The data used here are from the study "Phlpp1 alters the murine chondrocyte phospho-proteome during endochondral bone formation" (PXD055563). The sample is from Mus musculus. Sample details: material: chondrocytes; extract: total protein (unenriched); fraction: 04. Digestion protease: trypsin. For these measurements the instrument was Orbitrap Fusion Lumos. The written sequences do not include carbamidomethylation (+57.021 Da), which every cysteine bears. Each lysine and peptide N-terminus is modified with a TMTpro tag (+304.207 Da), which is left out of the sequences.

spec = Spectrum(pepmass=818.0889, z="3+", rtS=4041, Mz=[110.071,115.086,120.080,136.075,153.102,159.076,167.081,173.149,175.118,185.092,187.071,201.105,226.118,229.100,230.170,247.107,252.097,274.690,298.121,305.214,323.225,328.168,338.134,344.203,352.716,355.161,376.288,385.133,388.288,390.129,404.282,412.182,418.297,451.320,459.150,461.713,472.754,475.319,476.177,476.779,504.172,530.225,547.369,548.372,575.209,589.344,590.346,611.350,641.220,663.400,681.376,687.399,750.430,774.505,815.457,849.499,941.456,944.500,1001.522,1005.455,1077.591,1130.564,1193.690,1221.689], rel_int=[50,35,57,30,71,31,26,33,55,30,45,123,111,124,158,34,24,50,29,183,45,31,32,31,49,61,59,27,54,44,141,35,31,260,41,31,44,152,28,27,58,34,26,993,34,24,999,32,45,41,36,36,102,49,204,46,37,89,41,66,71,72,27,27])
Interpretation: VADPQEGESASPMVSDPK
P(correct): 99%
PTMs: only the fixed ones
Explained intensity: 73%
Bond coverage: 14 of 17
Order taken from the database: S9-S11, P12-M13
Explained peaks:
int SA: 159.076
int SP-H2O: 167.081
int SP: 185.092
int AD: 187.071
int PM-CO: 201.105
int PQ: 226.118
int PM: 229.100
y2++: 274.690
whole tag: 305.214
int PMV: 328.168
int PQE: 355.161
a1: 376.288
b1: 404.282
int ADPQ: 412.182
y1: 451.320
b2: 475.319
int PMVSD: 530.225
y2: 548.372
b3: 590.346
y3: 663.400
b4: 687.399
y4: 750.430
b5: 815.457
y5: 849.499
b6: 944.500
b7: 1001.522
y7: 1077.591
b8: 1130.564